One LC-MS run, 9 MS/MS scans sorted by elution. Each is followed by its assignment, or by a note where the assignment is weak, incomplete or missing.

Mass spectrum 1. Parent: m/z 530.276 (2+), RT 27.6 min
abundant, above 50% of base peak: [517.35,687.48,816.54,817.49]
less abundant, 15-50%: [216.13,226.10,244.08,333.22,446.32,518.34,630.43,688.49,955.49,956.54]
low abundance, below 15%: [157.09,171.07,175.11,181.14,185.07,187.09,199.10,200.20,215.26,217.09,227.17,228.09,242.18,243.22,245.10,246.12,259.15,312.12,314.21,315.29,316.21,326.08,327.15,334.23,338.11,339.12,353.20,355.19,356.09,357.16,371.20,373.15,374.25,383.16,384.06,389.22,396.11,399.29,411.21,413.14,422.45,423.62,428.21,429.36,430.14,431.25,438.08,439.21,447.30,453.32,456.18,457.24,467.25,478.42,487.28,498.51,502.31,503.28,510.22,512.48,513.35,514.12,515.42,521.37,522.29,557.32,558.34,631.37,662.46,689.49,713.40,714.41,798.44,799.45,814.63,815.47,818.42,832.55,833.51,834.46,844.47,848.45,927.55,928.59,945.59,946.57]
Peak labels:
175.11 y1 +R
333.22 y3 +SA
446.32 y4 +I
517.35 y5 +A
630.43 y6 +L
687.48 y7 +G
816.54 y8 +E
945.59 y9 +E
244.08 b2 +NE
373.15 b3 +E
430.14 b4 +G
798.44 y8-H2O
927.55 y9-H2O
226.10 b2-H2O
355.19 b3-H2O
356.09 b3-NH3
413.14 b4-NH3
216.13 a2
374.25 b3+i
431.25 b4+i
447.30 y4+i
518.34 y5+i
631.37 y6+i
688.49 y7+i
817.49 y8+i
946.57 y9+i
Peptide call: NEEGLAISAR [99%]

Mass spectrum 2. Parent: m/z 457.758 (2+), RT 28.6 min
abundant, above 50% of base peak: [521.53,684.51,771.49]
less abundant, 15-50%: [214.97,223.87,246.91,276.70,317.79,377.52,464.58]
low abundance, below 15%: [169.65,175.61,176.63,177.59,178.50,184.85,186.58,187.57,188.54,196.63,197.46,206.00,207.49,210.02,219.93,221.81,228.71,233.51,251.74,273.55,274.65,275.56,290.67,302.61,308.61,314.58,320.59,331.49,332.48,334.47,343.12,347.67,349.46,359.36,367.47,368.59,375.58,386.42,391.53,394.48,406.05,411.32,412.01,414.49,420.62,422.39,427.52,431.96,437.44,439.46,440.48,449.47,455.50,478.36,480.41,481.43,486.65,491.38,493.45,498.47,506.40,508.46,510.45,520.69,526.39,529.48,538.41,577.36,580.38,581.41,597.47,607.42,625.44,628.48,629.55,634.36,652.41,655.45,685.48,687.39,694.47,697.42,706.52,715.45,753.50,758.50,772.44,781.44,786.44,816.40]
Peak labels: none made
Peptide call: unidentified

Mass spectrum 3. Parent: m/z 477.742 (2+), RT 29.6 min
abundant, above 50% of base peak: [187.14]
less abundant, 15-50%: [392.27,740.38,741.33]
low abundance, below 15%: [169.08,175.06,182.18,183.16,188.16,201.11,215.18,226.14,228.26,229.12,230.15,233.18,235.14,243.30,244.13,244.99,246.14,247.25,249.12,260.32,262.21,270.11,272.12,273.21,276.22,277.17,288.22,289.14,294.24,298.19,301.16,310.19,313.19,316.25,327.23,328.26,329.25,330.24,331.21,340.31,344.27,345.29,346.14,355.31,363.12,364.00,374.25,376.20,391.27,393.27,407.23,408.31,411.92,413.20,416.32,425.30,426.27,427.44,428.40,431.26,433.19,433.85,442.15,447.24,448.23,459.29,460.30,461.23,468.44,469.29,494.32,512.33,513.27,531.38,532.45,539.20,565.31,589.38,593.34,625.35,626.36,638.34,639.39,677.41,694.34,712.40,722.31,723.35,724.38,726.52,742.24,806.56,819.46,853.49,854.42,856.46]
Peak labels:
182.18 y1 +Y
310.19 y2 +K
625.35 y5 +LSD
740.38 y6 +D
853.49 y7 +I
215.18 b2 +TI
330.24 b3 +D
407.23 y3-H2O
723.35 y6-NH3
187.14 a2
425.30 y3 or b4-H2O
512.33 y4 or b5-H2O
626.36 y5+i
724.38 y6-NH3+i
741.33 y6+i
Peptide call: TIDLSDKY [98%]

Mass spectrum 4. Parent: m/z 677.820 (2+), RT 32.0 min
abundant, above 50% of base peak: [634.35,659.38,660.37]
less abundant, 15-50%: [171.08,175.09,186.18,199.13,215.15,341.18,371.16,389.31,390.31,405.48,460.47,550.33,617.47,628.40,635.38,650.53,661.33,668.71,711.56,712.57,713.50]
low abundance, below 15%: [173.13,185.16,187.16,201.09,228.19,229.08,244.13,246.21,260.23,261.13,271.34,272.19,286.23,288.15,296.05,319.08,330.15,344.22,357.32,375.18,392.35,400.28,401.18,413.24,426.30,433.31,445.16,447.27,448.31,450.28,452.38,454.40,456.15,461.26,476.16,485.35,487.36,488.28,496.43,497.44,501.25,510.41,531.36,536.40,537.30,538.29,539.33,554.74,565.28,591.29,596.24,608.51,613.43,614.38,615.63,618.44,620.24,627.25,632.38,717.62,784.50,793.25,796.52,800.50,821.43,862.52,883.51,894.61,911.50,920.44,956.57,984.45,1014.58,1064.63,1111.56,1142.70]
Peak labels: none made
Peptide call: unassigned

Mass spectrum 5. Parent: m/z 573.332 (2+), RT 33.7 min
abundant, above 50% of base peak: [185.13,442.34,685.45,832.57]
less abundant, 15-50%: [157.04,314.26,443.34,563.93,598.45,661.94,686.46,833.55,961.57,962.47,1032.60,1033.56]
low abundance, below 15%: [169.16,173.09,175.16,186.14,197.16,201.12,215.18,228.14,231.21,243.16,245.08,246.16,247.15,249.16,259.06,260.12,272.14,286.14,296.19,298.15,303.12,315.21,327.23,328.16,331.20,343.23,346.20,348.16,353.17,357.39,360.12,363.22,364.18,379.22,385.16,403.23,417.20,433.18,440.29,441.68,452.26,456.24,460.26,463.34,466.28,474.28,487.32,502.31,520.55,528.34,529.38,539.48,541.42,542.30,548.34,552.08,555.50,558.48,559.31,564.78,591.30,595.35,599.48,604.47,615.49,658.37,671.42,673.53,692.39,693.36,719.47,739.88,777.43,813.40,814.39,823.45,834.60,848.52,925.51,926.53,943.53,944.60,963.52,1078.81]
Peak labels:
246.16 y2 +VK
442.34 y4 +PV
541.42 y5 +V
598.45 y6 +G
685.45 y7 +S
832.57 y8 +F
961.57 y9 +E
1032.60 y10 +A
185.13 b2 +LA
314.26 b3 +E
548.34 b5 +FS
228.14 y2-H2O
327.23 y3-H2O
943.53 y9-H2O
296.19 b3-H2O
157.04 a2
286.14 a3
433.18 a4
599.48 y6+i
686.46 y7+i
833.55 y8+i
962.47 y9+i
1033.56 y10+i
Peptide call: LAEFSGVPVVK [99%]

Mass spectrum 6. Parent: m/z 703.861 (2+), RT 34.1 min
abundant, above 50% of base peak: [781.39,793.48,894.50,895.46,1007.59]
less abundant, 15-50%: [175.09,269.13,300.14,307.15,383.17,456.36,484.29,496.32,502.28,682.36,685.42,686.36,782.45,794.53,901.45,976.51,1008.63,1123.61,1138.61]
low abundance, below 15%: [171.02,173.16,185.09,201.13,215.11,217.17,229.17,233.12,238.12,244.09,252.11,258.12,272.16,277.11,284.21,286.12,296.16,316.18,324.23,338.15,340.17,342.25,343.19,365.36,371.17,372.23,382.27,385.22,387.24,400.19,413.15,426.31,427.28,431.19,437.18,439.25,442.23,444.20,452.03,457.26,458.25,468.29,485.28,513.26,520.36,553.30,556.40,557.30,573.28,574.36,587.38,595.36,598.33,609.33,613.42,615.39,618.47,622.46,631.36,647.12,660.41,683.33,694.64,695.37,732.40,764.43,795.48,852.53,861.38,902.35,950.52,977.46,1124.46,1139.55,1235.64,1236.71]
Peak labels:
175.09 y1 +R
338.15 y2 +Y
439.25 y3 +T
553.30 y4 +N
682.36 y5 +E
781.39 y6 +V
894.50 y7 +I
1007.59 y8 +L
1138.61 y9 +M
1235.64 y10 +P
618.47 y10²⁺
269.13 b3 +NGP
400.19 b4 +M
513.26 b5 +L
252.11 b3-NH3
383.17 b4-NH3
496.32 b5-NH3
609.33 b6-NH3
950.52 b9-H2O
598.33 a6
683.33 y5+i
782.45 y6+i
895.46 y7+i
1008.63 y8+i
1139.55 y9+i
1236.71 y10+i
Peptide call: NGPMLIVENTYR [99%]

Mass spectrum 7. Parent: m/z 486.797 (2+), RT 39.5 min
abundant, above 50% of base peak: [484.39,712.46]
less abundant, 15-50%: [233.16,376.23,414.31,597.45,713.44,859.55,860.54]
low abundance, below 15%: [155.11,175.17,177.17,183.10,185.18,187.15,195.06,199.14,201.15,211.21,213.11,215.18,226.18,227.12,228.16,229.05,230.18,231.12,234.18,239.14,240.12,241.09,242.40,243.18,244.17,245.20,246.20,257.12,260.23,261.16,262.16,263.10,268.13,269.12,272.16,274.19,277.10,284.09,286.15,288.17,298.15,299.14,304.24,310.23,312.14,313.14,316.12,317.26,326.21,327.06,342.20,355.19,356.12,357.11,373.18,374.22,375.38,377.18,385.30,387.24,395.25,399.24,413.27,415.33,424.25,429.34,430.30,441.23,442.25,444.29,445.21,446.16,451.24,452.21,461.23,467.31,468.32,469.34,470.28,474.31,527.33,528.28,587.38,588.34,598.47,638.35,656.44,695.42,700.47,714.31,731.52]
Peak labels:
175.17 y1 +R
387.24 y3 +LV
484.39 y4 +P
597.45 y5 +I
712.46 y6 +D
859.55 y7 +F
261.16 b2 +LF
376.23 b3 +D
467.31 y4-NH3
233.16 a2
377.18 b3+i
598.47 y5+i
713.44 y6+i
860.54 y7+i
Peptide call: LFDIPLVR [95%]

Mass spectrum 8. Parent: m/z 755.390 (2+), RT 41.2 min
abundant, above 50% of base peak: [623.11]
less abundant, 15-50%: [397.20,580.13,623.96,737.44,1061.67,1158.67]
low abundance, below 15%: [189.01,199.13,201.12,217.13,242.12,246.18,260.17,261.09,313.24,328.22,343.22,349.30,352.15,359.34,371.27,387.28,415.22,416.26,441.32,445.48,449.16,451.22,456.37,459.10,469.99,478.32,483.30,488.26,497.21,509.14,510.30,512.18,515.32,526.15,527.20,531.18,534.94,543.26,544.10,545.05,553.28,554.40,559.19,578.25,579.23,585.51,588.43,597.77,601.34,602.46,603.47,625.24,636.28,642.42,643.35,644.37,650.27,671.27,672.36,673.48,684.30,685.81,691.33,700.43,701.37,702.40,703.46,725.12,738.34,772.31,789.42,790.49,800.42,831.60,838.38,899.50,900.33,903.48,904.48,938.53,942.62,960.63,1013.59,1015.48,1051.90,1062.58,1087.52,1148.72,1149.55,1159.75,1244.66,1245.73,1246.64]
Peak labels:
260.17 y2 +IK
359.34 y3 +V
488.26 y4 +E
601.34 y5 +L
700.43 y6 +V
831.60 y7 +M
960.63 y8 +E
1061.67 y9 +T
1158.67 y10 +P
580.13 y10²⁺
189.01 b2 +MG
352.15 b3 +Y
449.16 b4 +P
942.62 y8-H2O
1062.58 y9+i
1159.75 y10+i
Peptide call: MGYPTEMVLEVIK [90%]

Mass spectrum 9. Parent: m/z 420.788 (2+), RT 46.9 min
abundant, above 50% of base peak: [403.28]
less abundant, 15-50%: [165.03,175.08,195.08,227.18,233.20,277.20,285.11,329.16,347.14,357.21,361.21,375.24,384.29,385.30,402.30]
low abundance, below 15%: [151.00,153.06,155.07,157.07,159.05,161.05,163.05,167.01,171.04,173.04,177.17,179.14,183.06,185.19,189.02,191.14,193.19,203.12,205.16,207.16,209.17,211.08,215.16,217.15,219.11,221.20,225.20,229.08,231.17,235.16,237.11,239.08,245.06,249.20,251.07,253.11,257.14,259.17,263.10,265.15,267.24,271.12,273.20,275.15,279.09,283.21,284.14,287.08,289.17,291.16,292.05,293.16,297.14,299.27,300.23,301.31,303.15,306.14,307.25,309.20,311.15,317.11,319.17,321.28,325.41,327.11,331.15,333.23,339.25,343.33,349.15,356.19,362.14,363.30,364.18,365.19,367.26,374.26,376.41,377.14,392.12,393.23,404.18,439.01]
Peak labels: none made
Peptide call: unknown

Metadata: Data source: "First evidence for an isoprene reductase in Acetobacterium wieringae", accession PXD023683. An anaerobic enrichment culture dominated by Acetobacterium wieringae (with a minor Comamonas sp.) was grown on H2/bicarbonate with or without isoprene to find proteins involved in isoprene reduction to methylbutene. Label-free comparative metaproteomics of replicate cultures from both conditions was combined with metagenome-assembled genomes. Sample details: organism: enrichment culture (Acetobacterium wieringae and Comamonas sp.); material: cells; medium: H2/bicarbonate minimal medium; treatment: no isoprene; time: 10 days. Proteins were cut into peptides with trypsin. Acquisition details: instrument Orbitrap Fusion Lumos, fragmentation HCD. Fragment m/z values are accurate only to about 0.5.